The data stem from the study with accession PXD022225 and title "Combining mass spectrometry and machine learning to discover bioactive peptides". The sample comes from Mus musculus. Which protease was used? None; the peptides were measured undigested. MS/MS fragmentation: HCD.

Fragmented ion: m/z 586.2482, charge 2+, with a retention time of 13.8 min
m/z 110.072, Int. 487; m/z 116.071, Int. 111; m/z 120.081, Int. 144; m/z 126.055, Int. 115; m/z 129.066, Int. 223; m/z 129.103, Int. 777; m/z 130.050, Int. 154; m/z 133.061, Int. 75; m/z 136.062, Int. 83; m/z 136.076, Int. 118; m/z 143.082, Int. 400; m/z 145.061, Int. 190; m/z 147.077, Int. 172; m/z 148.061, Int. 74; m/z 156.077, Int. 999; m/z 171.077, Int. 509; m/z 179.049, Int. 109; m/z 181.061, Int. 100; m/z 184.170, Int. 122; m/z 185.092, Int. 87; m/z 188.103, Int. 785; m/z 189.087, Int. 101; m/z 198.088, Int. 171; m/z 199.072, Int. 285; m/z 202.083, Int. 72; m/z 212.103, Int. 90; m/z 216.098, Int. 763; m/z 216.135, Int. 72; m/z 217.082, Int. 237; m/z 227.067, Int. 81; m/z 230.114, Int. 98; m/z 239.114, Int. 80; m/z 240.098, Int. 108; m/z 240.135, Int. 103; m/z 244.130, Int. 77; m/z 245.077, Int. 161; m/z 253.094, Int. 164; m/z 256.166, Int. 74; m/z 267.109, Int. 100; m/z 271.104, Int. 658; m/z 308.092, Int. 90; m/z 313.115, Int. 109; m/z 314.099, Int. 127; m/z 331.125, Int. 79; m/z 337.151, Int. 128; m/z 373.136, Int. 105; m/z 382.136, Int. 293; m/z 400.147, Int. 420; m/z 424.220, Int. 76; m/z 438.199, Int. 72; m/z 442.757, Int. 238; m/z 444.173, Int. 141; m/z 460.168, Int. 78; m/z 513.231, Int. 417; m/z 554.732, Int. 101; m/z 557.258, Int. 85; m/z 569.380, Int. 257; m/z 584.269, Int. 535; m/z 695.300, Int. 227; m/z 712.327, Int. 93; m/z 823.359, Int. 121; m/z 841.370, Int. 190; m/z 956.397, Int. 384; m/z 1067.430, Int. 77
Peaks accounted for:
  156.08 y1+ +H
  271.10 y2+ +D
  400.15 y3+ +E
  513.23 y4+ +L
  584.27 y5+ +A
  712.33 y6+ +Q
  841.37 y7+ +E
  956.40 y8+ +D
  216.10 b2+ +NT
  331.13 b3+ +D
  460.17 b4+ +E
  253.09 y2-H2O+
  382.14 y3-H2O+
  695.30 y6-NH3+
  823.36 y7-H2O+
  198.09 b2-H2O+
  199.07 b2-NH3+
  313.12 b3-H2O+
  314.10 b3-NH3+
  188.10 a2+
  189.09 int(TD-CO)
  217.08 int(TD)
  227.07 int(DE-H2O)
  245.08 int(DE)
  373.14 int(DEQ)
  444.17 int(DEQA)
  110.07 immonium H
Putative peptide: NTDEQALEDH, very strong, 99%
Molecular formula: C46H70N14O22
Error: +2.5 ppm
Bonds covered: 8 of 9
Stretches of unproven order: N1-T2